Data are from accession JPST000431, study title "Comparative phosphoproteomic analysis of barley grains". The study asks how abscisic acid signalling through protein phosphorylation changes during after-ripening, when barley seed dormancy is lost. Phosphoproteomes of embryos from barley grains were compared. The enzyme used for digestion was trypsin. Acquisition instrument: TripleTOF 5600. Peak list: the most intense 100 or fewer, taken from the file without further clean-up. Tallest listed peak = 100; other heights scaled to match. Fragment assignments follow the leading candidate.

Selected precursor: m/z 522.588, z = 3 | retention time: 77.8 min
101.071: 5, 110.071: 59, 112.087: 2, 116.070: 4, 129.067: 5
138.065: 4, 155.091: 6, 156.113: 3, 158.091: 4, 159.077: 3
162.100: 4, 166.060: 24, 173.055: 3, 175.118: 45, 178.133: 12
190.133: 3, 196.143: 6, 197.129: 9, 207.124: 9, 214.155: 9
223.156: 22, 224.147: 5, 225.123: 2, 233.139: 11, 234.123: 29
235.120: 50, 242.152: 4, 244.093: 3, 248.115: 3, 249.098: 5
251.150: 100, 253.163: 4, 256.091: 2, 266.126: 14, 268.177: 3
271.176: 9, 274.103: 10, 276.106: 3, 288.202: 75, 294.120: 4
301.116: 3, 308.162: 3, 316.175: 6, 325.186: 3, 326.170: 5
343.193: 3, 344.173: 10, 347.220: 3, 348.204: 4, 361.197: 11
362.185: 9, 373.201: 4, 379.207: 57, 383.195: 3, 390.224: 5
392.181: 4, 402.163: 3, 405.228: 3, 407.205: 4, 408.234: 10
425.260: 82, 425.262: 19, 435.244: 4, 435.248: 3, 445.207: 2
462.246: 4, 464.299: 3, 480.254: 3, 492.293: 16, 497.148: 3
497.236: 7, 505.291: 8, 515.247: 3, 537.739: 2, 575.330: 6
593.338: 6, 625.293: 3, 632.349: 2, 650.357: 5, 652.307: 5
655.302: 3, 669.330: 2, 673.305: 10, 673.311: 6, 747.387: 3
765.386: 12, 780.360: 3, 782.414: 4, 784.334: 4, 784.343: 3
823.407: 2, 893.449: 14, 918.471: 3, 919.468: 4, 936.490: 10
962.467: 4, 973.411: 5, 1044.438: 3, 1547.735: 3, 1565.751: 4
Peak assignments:
| m/z | ion |
|---|---|
| 101.071 | Q immonium |
| 110.071 | H immonium |
| 112.087 | R-NH3 immonium |
| 158.091 | y1-NH3+ |
| 159.077 | internal-TG |
| 173.055 | internal-GD |
| 175.118 | y1+ |
| 207.124 | internal-PH-CO |
| 214.155 | internal-QI-CO |
| 223.156 | a2+ |
| 233.139 | b2-H2O+ |
| 235.120 | internal-PH |
| 242.152 | internal-QI |
| 244.093 | internal-DQ |
| 251.150 | b2+ |
| 256.091 | internal-TGD-H2O |
| 266.126 | internal-HQ |
| 271.176 | y2-NH3+ |
| 274.103 | internal-TGD |
| 288.202 | y2+ |
| 301.116 | internal-GDQ |
| 348.204 | internal-PHL |
| 361.197 | b3-H2O+ |
| 362.185 | b3-NH3+ |
| 379.207 | b3+ |
| 383.195 | b7++ |
| 402.163 | internal-TGDQ |
| 408.234 | y3-NH3+ |
| 425.262 | y3+ |
| 464.299 | a4+ |
| 480.254 | internal-HQIT |
| 492.293 | b4+ |
| 505.291 | y4-NH3+ |
| 537.739 | y9++ |
| 575.330 | b5-H2O+ |
| 593.338 | b5+ |
| 632.349 | b6-H2O+ |
| 650.357 | b6+ |
| 673.311 | y5+ |
| 747.387 | b7-H2O+ |
| 765.386 | b7+ |
| 784.343 | y6-NH3+ |
| 893.449 | b8+ |
| 973.411 | y8+ |
| 1044.438 | b9+ |
| 1565.751 | precursor+ |
Putative IDs:
* LHQITGDQC(triox)PHLR [0.90]
Mods: trioxidation on C9
Theoretical neutral mass: 1564.7416 Da
Explained intensity: 65%
Bonds covered: 11 of 12
Precursor neutral mass: 1564.742 Da
Residues the ladder does not order: L1-H2